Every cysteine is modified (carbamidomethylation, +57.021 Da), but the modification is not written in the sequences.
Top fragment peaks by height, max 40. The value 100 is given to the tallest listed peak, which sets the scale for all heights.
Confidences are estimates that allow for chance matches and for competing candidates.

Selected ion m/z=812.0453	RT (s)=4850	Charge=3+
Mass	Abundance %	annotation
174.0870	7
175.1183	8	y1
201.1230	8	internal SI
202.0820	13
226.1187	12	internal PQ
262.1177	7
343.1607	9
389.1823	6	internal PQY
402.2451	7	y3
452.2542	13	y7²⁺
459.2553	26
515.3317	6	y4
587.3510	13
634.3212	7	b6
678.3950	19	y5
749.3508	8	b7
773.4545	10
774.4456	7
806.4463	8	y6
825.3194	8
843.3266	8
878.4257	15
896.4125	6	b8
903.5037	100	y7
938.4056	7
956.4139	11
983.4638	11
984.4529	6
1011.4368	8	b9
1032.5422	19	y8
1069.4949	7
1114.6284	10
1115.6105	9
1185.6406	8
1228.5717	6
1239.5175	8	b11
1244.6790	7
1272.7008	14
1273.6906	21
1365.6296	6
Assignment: KSSMSIDFDNNYEPQYINIR
How sure: high
Mods: none; Chemical formula: C106H160N28O36S; Theoretical neutral mass: 2433.1271 Da; Matched intensity: 50%; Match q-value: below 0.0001; Source protein: DNA topoisomerase 1 (topA, A0AAX1K4Q7); Protein's organism: Streptococcus mutans; Precursor neutral mass: 2433.114 Da; Order not shown by the fragments: K1-I6, N18-I19

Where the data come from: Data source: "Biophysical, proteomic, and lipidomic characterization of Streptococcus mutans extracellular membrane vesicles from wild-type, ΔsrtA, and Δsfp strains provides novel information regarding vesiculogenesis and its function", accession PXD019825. The sample was sourced from Streptococcus mutans serotype C. Conditions of this sample: material: cytoplasmic membrane; medium: Terleckyj defined medium; genotype: srtA deletion. Digestion enzyme: trypsin. MS/MS acquired on Q Exactive HF.